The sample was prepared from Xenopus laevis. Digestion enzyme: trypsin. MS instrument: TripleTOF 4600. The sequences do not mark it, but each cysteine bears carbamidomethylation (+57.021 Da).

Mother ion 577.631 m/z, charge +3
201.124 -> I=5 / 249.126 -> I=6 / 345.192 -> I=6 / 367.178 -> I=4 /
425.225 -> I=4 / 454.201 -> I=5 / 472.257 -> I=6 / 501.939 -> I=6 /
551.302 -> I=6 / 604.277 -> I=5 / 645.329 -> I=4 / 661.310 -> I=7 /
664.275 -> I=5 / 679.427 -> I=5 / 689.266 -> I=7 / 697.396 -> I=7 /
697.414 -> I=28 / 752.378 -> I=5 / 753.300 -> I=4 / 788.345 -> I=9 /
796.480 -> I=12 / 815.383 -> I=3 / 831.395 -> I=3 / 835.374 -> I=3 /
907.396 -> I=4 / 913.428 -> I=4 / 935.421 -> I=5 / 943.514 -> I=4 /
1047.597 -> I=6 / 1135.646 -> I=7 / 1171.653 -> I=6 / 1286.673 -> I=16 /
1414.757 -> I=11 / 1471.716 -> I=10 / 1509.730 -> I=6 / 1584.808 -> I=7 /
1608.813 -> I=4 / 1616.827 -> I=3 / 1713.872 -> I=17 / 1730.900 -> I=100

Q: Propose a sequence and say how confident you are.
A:
1. NDSKEDVFVHQTAIK	0.99

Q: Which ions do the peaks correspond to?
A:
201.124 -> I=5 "n/a" / 249.126 -> I=6 "n/a" / 345.192 -> I=6 "n/a" / 367.178 -> I=4 "n/a" /
425.225 -> I=4 "n/a" / 454.201 -> I=5 "n/a" / 472.257 -> I=6 "n/a" / 501.939 -> I=6 "n/a" /
551.302 -> I=6 "n/a" / 604.277 -> I=5 "n/a" / 645.329 -> I=4 "n/a" / 661.310 -> I=7 "n/a" /
664.275 -> I=5 "n/a" / 679.427 -> I=5 "n/a" / 689.266 -> I=7 "b6" / 697.396 -> I=7 "y6" /
697.414 -> I=28 "n/a" / 752.378 -> I=5 "n/a" / 753.300 -> I=4 "n/a" / 788.345 -> I=9 "b7" /
796.480 -> I=12 "y7" / 815.383 -> I=3 "n/a" / 831.395 -> I=3 "n/a" / 835.374 -> I=3 "n/a" /
907.396 -> I=4 "n/a" / 913.428 -> I=4 "n/a" / 935.421 -> I=5 "b8" / 943.514 -> I=4 "n/a" /
1047.597 -> I=6 "n/a" / 1135.646 -> I=7 "n/a" / 1171.653 -> I=6 "n/a" / 1286.673 -> I=16 "y11" /
1414.757 -> I=11 "y12" / 1471.716 -> I=10 "n/a" / 1509.730 -> I=6 "n/a" / 1584.808 -> I=7 "n/a" /
1608.813 -> I=4 "n/a" / 1616.827 -> I=3 "y14" / 1713.872 -> I=17 "n/a" / 1730.900 -> I=100 "n/a"

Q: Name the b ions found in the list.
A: b6, b7 and b8.

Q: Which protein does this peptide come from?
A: Y-box-binding protein 2-B (ybx2-b, P45441), residues 61 to 75; it is shared, with other genes numbering 1.

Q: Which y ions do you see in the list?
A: y6, y7, y11, y12 and y14.

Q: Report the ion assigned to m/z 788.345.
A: You are looking at b7 at m/z 788.345, which corresponds to the first 7 residues (NDSKEDV), charge 1+.